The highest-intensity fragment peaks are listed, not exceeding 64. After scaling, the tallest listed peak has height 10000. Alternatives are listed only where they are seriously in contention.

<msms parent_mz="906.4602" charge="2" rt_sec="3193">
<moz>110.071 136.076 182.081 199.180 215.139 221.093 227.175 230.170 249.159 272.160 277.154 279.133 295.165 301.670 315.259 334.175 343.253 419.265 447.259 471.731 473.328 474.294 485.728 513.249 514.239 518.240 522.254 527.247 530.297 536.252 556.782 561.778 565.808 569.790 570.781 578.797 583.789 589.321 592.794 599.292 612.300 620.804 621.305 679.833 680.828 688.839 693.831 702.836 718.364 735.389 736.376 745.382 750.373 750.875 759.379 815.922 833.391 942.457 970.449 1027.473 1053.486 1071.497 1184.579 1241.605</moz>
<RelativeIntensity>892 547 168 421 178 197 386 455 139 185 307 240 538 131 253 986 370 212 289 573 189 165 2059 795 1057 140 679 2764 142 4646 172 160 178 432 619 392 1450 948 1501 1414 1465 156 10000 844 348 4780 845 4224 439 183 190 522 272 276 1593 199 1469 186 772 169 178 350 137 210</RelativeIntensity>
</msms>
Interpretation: [TMT6plex]-IMDEDHTLGYLLY 99%
PTMs: a TMT 6/10/11-plex tag on the N-terminus | Formula: C80[13C]4H127N16[15N]O25S | Error: +2.4 ppm | Share of listed intensity explained: 74%
Peak assignments:
110.07	immonium H
136.08	immonium Y
182.08	y1
199.18	internal-LL-CO
215.14	internal-TL
221.09	internal-GY
227.18	internal-LL
230.17	tag ion
272.16	internal-TLG
277.15	y2-H2O
295.17	y2
315.26	a1
334.18	internal-LGY
343.25	b1
447.26	internal-LGYL
474.29	b2
485.73	b6++
527.25	b7-H2O++
536.25	b7++
583.79	b8-H2O++
589.32	b3
592.79	b8++
612.30	y10++
621.31	b9++
693.83	b10-H2O++
702.84	b10++
718.36	b4
750.37	b11-H2O++
750.88	b11-H2O++ isotope
759.38	b11++
815.92	b12++
833.39	b5
942.46	a6
970.45	b6
1053.49	b7-H2O
1071.50	b7
1184.58	b8
1241.61	b9

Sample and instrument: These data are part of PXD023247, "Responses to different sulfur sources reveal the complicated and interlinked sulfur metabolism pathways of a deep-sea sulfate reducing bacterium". Species: Oceanidesulfovibrio marinus. The peptides come from proteins digested with trypsin. Instrument: Q Exactive Plus; fragmentation: HCD.